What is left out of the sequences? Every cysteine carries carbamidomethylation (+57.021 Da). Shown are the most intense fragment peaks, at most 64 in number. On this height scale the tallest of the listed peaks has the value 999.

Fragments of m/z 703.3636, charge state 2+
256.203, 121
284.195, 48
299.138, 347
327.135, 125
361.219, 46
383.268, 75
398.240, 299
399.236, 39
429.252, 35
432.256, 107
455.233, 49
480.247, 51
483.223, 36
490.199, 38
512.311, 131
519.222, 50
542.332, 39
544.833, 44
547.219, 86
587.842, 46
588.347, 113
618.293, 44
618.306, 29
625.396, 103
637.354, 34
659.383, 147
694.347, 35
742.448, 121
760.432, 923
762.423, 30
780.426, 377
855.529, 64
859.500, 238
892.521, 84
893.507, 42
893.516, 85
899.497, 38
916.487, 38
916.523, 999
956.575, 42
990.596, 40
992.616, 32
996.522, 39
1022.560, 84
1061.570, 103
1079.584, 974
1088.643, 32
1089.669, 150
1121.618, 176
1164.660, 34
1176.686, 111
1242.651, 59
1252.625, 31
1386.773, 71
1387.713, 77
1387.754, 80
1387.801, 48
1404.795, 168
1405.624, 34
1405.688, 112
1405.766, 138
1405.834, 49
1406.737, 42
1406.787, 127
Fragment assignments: 361.219 (y3), 432.256 (y4), 659.383 (y6), 760.432 (y7), 859.500 (y8), 916.523 (y9), 1079.584 (y10), 1242.651 (y11), 327.135 (b2), 490.199 (b3), 547.219 (b4), 899.497 (y9-NH3), 1061.570 (y10-H2O), 299.138 (a2), 519.222 (a4), 483.223 (internal YYGV)
Match: YYYGVTNLASVR, probability 0.99
Explained intensity: 53%
Bond coverage: 8 of 11
Protein match: N-acetylmuramoyl-L-alanine amidase (D1631_01595, A0A3M7TBX5)
Precursor neutral mass: 1404.713 Da
Residues whose order the peaks leave open: N7-L8, S10-R12

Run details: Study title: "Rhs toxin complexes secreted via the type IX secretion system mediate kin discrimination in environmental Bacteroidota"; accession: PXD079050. Material from Chryseobacterium nematophagum was analysed. Recorded for this sample: material: culture supernatant (secreted proteins); time: overnight culture; extract: TCA precipitation. The protease here was trypsin. Recorded on timsTOF HT.